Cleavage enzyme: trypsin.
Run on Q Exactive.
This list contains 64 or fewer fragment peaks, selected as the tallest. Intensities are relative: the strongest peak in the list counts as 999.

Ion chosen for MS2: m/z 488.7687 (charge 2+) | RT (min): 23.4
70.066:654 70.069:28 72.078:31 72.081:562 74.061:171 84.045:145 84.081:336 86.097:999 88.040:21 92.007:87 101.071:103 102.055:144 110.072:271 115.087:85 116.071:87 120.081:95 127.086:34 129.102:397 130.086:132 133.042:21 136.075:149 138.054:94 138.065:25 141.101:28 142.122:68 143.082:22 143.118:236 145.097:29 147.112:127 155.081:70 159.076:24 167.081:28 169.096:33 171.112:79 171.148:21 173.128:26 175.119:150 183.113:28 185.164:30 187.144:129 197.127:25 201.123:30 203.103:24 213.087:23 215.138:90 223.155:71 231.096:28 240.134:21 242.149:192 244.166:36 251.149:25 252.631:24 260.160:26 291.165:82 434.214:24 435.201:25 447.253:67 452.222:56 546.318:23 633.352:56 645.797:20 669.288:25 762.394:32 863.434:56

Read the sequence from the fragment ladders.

Precursor at m/z 488.7687 and 2+, hence neutral mass 975.523 Da.

Take water plus a proton (19.018) as the start and read the y series from the C-terminus:
y1 147.112: +128.094 = K
y3 291.165: +144.053 = possibly G + S
y? 447.253: +156.088 = possibly R, or G + V
y? 546.318: +99.065 = V
y? 633.352: +87.034 = S
y? 762.394: +129.042 = E
y? 863.434: +101.040 = T
Mass difference, last y ion to MH+: 113.10 = L/I

From these steps alone: LTESV{156.088}{144.053}K. Any L could be I.

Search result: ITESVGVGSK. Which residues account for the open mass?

Gap 156.088 -> GV (156.090)
Gap 144.053 -> GS (144.053)
The peptide's calculated mass is 975.524 Da.

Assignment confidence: 0.99
Peak annotations: 72.081 is imm V | 74.061 is imm T | 84.045 is imm E-H2O | 84.081 is imm K-NH3 | 86.097 is imm L/I | 102.055 is imm E | 129.102 is y1-H2O | 130.086 is y1-NH3 | 147.112 is y1 | 187.144 is a2 | 197.127 is b2-H2O | 215.138 is b2 | 291.165 is y3 | 447.253 is y5 | 546.318 is y6 | 633.352 is y7 | 762.394 is y8 | 863.434 is y9